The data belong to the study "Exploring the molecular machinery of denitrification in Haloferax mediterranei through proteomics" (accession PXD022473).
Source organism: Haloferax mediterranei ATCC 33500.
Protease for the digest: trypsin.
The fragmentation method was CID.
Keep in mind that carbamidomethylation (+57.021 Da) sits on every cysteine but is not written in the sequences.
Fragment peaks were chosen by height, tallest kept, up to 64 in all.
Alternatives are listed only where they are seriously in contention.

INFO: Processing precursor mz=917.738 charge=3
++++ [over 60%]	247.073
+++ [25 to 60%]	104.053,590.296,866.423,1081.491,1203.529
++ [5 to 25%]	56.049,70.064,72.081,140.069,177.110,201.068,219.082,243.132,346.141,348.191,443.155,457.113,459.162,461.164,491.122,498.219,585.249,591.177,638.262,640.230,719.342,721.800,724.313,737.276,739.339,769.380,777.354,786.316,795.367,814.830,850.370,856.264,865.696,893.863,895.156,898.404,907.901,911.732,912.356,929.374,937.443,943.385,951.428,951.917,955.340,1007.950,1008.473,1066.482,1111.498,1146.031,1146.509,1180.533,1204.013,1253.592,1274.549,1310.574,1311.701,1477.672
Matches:
1. MDVDEFIDTHAPAEGGEAFELENSK (prob. 0.90)
Mods: none
Elemental formula: C118H175N29O45S
Theoretical neutral mass: 2750.2018 Da
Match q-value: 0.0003
Protein: AIM24 family protein (HFX_1448, I3R4J6)
Protein positions: 1-25
Species: Haloferax mediterranei
Observed mass: 2750.192 Da
Peak labels: 70.064: imm P; 72.081: imm V; 104.053: imm M; 219.082: a2; 243.132: int. EL; 247.073: b2; 346.141: b3; 348.191: y3; 443.155: b4-H2O; 461.164: b4; 719.342: y6; 721.800: b13++; 737.276: b6; 739.339: y14++; 814.830: b15++; 850.370: b7; 866.423: y7; 911.732: precursor-H2O+++; 937.443: y8; 943.385: b18++; 951.428: y18++; 1007.950: y19++; 1066.482: y9; 1081.491: y20++; 1146.031: y21++; 1180.533: y11; 1203.529: y22++; 1274.549: b11; 1310.574: y24++; 1477.672: y14